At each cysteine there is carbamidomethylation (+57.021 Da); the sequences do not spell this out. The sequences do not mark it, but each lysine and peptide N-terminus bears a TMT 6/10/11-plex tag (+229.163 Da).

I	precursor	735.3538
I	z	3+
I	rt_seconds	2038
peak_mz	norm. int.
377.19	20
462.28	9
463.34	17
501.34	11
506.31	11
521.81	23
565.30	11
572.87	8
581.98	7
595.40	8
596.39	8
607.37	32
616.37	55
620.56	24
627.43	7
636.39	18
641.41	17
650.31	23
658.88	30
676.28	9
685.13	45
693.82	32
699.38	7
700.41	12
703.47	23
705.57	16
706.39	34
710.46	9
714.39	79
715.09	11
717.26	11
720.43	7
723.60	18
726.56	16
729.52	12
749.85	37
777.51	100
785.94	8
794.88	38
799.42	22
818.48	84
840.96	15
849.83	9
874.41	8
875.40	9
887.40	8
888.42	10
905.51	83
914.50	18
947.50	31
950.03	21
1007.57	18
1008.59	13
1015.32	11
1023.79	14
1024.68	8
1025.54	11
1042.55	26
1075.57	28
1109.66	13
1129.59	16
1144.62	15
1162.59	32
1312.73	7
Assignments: 377.19 (y3 +AMR) | 506.31 (y4 +E) | 607.37 (y5 +T) | 706.39 (y6 +V) | 777.51 (y7 +A) | 905.51 (y8 +Q) | 1042.55 (y9 +H) | 521.81 (y9^2) | 1129.59 (y10 +S) | 565.30 (y10^2) | 693.82 (y12^2 +EQ) | 794.88 (y14^2 +SD) | 501.34 (b3 +SAL) | 616.37 (b4 +D) | 703.47 (b5 +S) | 818.48 (b6 +D) | 947.50 (b7 +E) | 1075.57 (b8 +Q) | 1162.59 (b9 +S) | 581.98 (b9^2) | 650.31 (b10^2 +H) | 714.39 (b11^2 +Q) | 749.85 (b12^2 +A) | 799.42 (b13^2 +V) | 849.83 (b14^2 +T) | 914.50 (b15^2 +E) | 950.03 (b16^2 +A) | 1025.54 (y9-17) | 785.94 (y14-18^2) | 1144.62 (b9-18) | 572.87 (b9-18^2) | 641.41 (b10-18^2) | 705.57 (b11-18^2) | 840.96 (b14-18^2) | 729.52 (precursor-18^3)
Proposed peptide: SALDSDEQSHQAVTEAMR, 0.99
Elemental formula: C86[13C]4H147N26[15N]O35S
Monoisotopic mass: 2203.0378 Da
Precursor mass error: +0.8 ppm
Intensity explained: 72%
Bond coverage: 14 of 17
Source protein: Unconventional myosin-Ig (MYO1G, B0I1T2)
Position in protein: 243-260
Protein's organism: Homo sapiens

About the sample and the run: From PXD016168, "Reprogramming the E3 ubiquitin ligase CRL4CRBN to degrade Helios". The sample analysed here came from Homo sapiens. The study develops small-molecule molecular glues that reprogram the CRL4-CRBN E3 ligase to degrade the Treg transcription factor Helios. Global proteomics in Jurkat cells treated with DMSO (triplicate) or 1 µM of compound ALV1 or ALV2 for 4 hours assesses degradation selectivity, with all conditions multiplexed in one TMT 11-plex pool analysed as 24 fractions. The protease used was trypsin. Precursors were fragmented using CID; instrument: Orbitrap Fusion Lumos. Low-resolution MS/MS; allow 0.5 m/z on fragment masses.